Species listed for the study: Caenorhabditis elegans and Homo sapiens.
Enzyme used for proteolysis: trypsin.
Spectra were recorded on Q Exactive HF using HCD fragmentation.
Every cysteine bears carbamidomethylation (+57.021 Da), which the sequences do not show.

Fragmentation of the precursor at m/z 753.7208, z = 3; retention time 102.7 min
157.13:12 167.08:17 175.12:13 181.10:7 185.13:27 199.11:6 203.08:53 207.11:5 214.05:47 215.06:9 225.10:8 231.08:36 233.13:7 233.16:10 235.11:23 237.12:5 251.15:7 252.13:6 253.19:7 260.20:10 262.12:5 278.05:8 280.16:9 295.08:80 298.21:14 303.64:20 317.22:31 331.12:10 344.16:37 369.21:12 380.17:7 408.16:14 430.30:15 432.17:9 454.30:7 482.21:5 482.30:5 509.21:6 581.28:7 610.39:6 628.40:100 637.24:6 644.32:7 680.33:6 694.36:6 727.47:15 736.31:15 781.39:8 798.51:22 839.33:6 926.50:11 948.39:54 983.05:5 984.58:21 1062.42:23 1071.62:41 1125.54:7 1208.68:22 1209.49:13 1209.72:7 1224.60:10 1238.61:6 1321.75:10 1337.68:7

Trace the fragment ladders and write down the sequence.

Neutral mass 2258.141 Da (precursor m/z 753.7208, 3+).

For the y series, read from the C-terminus and start from water plus a proton (19.018):
y2 260.20: +241.18 = a gap, perhaps K + L/I
y3 317.22: +57.02 = G
y4 430.30: +113.08 = L/I
y6 628.40: +198.10 = a gap, perhaps P + T
y7 727.47: +99.07 = V
y8 798.51: +71.04 = A
y9 984.58: +186.07 = W
y10 1071.62: +87.04 = S
y11 1208.68: +137.06 = H
y12 1321.75: +113.07 = L/I
Taking the last y ion from MH+ leaves 937.40 = residues left unassigned

b series, reading in from the N-terminus, initial value a proton (1.007):
b2 295.08: +294.07 = tentatively M(+15.99) + M(+15.99)
b3 408.16: +113.08 = L/I
b4 509.21: +101.05 = T
b 839.33: +330.12 = residues left unassigned

The complement of y 1321.75 lies 99.08 from b 839.33: V

The steps fix [294.07]LT[330.12]VLHSWAV[198.10]LG[241.18], where a mass stands for residues that they leave open. L stands for leucine or isoleucine, which have the same mass.

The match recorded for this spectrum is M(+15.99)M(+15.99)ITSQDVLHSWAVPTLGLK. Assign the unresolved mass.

294.07: M(+15.99)M(+15.99), 294.071 by calculation
330.12: SQD, 330.118 by calculation
198.10: PT, 198.100 by calculation
241.18: LK, 241.179 by calculation
Calculated mass 2258.144 Da; observed 2258.141 Da.

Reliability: 0.99
Marked peaks:
y2: 260.20
y3: 317.22
y4: 430.30
y6: 628.40
y7: 727.47
y8: 798.51
y9: 984.58
y10: 1071.62
y11: 1208.68
y12: 1321.75
y17++: 926.50
y18++: 983.05
b2: 295.08
b3: 408.16
b4: 509.21
b7: 839.33
y6-H2O: 610.39
b2-CH4SO: 231.08
b3-CH4SO: 344.16
a3: 380.17
internal-PT-H2O: 181.10
internal-PT: 199.11
internal-HS: 225.10
internal-LH: 251.15
internal-SQD: 331.12
internal-AVPT: 369.21
internal-TSQD: 432.17
internal-HSWA: 482.21
internal-PTLGL: 482.30